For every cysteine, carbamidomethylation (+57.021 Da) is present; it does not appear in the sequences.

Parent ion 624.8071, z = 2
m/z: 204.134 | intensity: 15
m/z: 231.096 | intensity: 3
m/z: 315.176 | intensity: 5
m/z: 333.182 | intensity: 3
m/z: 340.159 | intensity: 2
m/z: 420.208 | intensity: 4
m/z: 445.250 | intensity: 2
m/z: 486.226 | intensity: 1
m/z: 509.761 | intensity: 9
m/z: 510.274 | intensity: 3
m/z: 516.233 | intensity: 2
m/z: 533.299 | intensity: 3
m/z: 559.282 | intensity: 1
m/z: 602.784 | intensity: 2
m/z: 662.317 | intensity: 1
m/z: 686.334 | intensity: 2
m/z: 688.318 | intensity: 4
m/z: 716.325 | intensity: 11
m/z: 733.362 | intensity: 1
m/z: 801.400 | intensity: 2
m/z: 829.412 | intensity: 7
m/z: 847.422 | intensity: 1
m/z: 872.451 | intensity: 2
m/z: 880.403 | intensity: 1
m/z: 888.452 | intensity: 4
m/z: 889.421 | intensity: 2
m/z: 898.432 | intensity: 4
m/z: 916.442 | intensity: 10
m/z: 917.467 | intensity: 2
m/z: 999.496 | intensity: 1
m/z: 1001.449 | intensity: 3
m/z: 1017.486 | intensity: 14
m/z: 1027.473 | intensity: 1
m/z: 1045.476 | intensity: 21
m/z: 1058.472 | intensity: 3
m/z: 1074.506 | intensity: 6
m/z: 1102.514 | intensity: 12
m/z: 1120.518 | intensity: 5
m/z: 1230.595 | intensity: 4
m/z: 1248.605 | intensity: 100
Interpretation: TEERAELSEGK
ID confidence: confident
Calculated mass: 1247.5994 Da
Precursor error: +0.2 ppm
Matched intensity: 81%
Backbone bonds with an ion: 7 of 10
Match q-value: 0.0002
Precursor neutral mass: 1247.600 Da
Matched peaks:
204.13: y2+
231.10: b2+
333.18: y3+
420.21: y4+
509.76: y9++
516.23: b4+
533.30: y5+
716.33: b6+
733.36: y7+
829.41: b7+
872.45: y8-NH3+
898.43: b8-H2O+
916.44: b8+
1017.49: a9+
1027.47: b9-H2O+
1045.48: b9+
1074.51: a10+
1102.51: b10+
1248.61: precursor+

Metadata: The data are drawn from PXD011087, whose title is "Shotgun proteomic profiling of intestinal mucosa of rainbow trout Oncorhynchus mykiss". The sample derives from Oncorhynchus mykiss. Sample details: material: posterior intestinal mucosa; treatment: mock exposure (sterile tryptic soya broth); time: 3 days post exposure; extract: FASP tryptic digest. The enzyme used for digestion was trypsin. Data acquired on TripleTOF 5600.